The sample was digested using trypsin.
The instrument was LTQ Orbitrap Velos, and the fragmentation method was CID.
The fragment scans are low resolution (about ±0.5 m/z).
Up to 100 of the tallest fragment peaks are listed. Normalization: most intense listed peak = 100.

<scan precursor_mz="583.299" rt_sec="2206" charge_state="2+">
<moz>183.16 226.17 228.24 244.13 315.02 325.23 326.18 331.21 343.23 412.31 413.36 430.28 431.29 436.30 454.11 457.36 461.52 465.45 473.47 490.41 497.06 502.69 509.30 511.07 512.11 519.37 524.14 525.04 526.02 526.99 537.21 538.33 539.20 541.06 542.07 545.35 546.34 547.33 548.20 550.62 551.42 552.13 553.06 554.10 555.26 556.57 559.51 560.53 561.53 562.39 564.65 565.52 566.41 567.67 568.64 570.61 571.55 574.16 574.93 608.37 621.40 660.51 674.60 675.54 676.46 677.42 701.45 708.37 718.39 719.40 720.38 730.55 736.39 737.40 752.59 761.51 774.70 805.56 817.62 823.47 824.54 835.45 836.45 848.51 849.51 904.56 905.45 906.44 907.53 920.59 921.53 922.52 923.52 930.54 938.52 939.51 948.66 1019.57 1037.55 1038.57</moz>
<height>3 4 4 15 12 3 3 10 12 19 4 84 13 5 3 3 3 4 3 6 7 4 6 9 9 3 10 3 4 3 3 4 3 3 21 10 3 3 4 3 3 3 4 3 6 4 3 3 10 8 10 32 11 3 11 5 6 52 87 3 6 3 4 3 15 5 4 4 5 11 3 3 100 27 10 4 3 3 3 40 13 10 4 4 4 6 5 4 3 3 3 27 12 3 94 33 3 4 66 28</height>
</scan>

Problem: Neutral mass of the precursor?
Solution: Neutral mass = 2 × (m/z − 1.00728) = 1164.583 Da.

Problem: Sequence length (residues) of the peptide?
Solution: Its length is 10 residues.

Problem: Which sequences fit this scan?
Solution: KVDFMDVSPK
How sure: 99%
Lower-ranked matches: none close

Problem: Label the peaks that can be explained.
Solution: y2+ at 244.13, y3+ at 331.21, y4+ at 430.28, y5+ at 545.35, y6+ at 676.46, y7+ at 823.47, y8+ at 938.52, y9+ at 1037.55, b2+ at 228.24, b3+ at 343.23, b4+ at 490.41, b5+ at 621.40, b6+ at 736.39, b7+ at 835.45, b8+ at 922.52, y2-H2O+ at 226.17, b3-H2O+ at 325.23, b3-NH3+ at 326.18, b6-H2O+ at 718.39, b6-NH3+ at 719.40, b8-H2O+ at 904.56, y4-H2O+ or y7++ at 412.31, precursor-H2O++ at 574.16, y4+ M+1 at 431.29, y5+ M+1 at 546.34, y6+ M+1 at 677.42, b6-NH3+ M+1 at 720.38, b6+ M+1 at 737.40, y7+ M+1 at 824.54, b7+ M+1 at 836.45, b8+ M+1 at 923.52, y8+ M+1 at 939.51, y9+ M+1 at 1038.57